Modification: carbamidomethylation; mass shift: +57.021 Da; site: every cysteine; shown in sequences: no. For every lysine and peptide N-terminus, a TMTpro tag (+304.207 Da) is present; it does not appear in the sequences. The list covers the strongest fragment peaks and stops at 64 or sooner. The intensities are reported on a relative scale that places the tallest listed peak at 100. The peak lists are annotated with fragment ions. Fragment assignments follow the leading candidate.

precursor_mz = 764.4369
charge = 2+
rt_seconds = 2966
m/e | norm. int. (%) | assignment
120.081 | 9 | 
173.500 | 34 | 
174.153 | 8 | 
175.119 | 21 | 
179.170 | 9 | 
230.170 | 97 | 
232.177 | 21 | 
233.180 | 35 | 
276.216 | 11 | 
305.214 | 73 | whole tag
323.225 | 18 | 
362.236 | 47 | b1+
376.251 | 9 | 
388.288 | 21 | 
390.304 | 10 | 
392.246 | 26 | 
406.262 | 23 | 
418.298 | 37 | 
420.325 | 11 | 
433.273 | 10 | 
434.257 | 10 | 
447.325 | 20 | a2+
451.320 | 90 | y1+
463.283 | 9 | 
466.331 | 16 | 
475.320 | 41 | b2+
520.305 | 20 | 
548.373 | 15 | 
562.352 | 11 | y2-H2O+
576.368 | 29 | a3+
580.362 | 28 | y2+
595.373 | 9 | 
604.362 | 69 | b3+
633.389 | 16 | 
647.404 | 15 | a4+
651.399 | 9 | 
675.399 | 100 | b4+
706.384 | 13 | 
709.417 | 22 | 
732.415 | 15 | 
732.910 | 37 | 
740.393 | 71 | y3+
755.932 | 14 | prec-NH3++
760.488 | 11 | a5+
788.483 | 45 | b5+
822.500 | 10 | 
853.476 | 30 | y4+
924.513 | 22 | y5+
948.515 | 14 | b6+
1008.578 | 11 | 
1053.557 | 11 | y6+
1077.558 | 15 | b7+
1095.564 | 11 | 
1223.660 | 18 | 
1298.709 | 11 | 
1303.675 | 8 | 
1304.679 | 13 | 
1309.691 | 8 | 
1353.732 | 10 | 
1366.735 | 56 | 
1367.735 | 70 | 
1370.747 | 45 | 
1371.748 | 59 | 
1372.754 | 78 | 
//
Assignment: GLEAICEK (secure)
Mods: only the fixed ones
Calculated monoisotopic mass: 1526.8624 Da
Precursor error: -2.0 ppm
Bond coverage: 7 of 7
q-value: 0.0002
Source protein: Delta(24)-sterol reductase (Dhcr24, Q5BQE6)
Residues: 247-254
Measured neutral mass: 1526.859 Da

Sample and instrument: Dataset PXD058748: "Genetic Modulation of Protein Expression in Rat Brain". Sample organism: Rattus norvegicus. The proteins were cleaved with trypsin. Acquisition details: instrument Orbitrap Fusion, fragmentation HCD.